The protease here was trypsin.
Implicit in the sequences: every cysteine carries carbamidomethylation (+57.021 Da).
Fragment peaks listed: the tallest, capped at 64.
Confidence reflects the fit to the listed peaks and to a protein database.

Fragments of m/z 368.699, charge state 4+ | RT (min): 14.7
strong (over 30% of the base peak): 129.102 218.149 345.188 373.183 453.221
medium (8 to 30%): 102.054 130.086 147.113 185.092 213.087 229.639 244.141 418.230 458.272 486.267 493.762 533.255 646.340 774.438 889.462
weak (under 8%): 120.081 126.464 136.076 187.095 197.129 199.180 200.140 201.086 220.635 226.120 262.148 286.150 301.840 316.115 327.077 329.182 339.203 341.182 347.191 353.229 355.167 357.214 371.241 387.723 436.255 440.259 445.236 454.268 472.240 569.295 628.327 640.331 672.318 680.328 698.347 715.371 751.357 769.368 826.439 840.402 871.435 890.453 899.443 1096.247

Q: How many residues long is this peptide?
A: The peptide is 13 residues long.

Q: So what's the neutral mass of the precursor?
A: Multiplying (m/z − 1.00728) by 4 gives a neutral mass of 1470.767 Da.

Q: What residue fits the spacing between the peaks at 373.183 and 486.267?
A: Peak-to-peak difference 113.084; matches leucine or isoleucine (L/I), residue mass 113.084.

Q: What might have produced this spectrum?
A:
  SRELPDKLDAEAK (0.99)

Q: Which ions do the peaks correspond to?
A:
mz,ion
102.054,E immonium
129.102,y1-H2O
130.086,y1-NH3
147.113,y1
185.092,internal PD-CO
187.095,b3^2
200.140,y2-H2O
201.086,internal AE
213.087,internal PD
218.149,y2
244.141,b2
286.150,internal RE
316.115,internal DAE
329.182,y3-H2O
341.182,internal PDK
345.188,a3
347.191,y3
357.214,internal DKL
373.183,b3
387.723,y7^2
418.230,y4
445.236,y8^2
454.268,internal LPDK
458.272,a4
472.240,internal DKLD
486.267,b4
493.762,y9^2
533.255,y5
569.295,internal PDKLD
628.327,y6-H2O
640.331,internal PDKLDA
646.340,y6
698.347,b6
774.438,y7
826.439,b7
889.462,y8

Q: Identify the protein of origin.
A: C3H1-type domain-containing protein (SMACR_05895, A0A8S8ZXX2), residues 59 to 71.

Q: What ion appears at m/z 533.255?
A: At m/z 533.255 the ion is y5, which denotes the last 5 residues (DAEAK), charge 1+.

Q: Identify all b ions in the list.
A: b2, b3, b4, b6 and b7.

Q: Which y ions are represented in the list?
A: y1, y2, y3, y4, y5, y6, y7, y8 and y9.